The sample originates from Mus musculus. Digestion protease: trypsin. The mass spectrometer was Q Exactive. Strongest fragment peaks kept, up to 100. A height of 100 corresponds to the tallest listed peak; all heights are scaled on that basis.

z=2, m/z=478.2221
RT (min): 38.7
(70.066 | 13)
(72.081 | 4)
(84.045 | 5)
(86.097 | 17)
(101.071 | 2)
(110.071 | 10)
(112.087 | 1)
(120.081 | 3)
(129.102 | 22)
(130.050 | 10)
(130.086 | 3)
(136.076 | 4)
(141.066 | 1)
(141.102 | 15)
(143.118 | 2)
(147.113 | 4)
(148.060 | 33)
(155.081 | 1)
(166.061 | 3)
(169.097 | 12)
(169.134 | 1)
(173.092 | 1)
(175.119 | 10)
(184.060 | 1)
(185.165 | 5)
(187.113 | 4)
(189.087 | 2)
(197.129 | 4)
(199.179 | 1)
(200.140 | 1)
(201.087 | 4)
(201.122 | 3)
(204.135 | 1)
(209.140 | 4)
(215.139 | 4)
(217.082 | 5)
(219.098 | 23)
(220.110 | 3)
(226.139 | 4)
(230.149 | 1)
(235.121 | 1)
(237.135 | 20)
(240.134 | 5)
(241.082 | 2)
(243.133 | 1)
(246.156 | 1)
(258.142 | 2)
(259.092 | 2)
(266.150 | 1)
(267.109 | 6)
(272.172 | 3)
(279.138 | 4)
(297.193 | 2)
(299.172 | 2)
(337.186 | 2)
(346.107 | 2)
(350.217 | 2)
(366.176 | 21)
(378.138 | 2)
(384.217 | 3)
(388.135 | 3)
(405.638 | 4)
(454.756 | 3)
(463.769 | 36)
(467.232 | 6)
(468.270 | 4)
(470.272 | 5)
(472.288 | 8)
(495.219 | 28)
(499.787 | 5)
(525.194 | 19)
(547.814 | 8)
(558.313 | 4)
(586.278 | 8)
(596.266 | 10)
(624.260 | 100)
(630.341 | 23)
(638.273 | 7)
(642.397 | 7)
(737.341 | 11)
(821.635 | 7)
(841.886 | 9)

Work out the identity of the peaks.
  72.081 imm(V)
  84.045 imm(E-H2O)
  86.097 imm(L/I)
  110.071 imm(H)
  130.050 y1-H2O
  148.060 y1
  201.087 y2-H2O
  209.140 a2
  215.139 internal EI-CO
  219.098 y2
  237.135 b2
  241.082 internal EE-H2O
  243.133 internal EI
  259.092 internal EE
  267.109 internal HE
  366.176 b3
  388.135 internal EEE
  495.219 b4
  525.194 internal HEEE
  596.266 a5
  624.260 b5
  737.341 b6

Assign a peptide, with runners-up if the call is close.
- VHEEEIAE | 0.99